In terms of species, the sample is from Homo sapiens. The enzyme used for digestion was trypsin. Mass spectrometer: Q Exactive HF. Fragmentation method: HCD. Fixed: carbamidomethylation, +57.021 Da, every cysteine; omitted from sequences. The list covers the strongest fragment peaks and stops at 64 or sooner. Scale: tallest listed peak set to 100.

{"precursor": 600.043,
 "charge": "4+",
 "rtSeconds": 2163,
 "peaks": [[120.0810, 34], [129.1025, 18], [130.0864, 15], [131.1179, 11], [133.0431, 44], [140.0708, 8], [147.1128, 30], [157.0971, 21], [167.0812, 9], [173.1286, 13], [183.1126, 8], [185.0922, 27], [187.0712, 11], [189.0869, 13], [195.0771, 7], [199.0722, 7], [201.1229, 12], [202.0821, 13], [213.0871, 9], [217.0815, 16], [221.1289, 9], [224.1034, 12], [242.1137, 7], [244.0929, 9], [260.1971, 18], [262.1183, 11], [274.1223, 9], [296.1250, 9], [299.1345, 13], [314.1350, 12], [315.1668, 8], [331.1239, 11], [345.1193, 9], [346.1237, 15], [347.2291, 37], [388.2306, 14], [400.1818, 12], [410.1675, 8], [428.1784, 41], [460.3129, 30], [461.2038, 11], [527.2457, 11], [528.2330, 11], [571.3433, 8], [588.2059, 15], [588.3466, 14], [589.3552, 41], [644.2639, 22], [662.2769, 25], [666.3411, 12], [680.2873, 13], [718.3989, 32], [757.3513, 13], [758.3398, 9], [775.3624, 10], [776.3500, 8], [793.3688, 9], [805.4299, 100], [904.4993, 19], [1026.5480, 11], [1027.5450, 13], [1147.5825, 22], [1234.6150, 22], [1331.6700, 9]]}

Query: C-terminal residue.
Lysine, symbol K.

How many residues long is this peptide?
Length: 22 residues.

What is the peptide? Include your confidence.
ETTFNSLLCPSGGEVSEELSLK
Estimated confidence: 0.99

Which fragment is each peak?
y1 = 147.1128 | y2 = 260.1971 | y3 = 347.2291 | y4 = 460.3129 | y5 = 589.3552 | y6 = 718.3989 | y7 = 805.4299 | y8 = 904.4993 | y11 = 1147.5825 | y12 = 1234.6150 | y13 = 1331.6700 | y13^2+ = 666.3411 | b6 = 680.2873 | b7 = 793.3688 | y1-18 = 129.1025 | y1-17 = 130.0864 | y5-18 = 571.3433 | b2-18 = 213.0871 | b3-18 = 314.1350 | b4-18 = 461.2038 | b6-18 = 662.2769 | b7-18 = 775.3624 | b7-17 = 776.3500 | internal PS-28 = 157.0971 | internal PS-18 = 167.0812 | internal SL-28 = 173.1286 | internal SL-18 = 183.1126 | internal PS = 185.0922 | internal GE = 187.0712 | internal SE-28 = 189.0869 | internal SE-18 = 199.0722 | internal SL = 201.1229 | internal NS = 202.0821 | internal SE = 217.0815 | internal PSG-18 = 224.1034 | internal PSG = 242.1137 | internal GGE = 244.0929 | internal FN = 262.1183 | internal LC = 274.1223 | internal PSGG = 299.1345 | internal NSL = 315.1668 | internal SGGE = 331.1239 | internal SEE = 346.1237 | internal PSGGE = 428.1784 | internal PSGGEV = 527.2457 | immonium F = 120.0810 | immonium C(cam) = 133.0431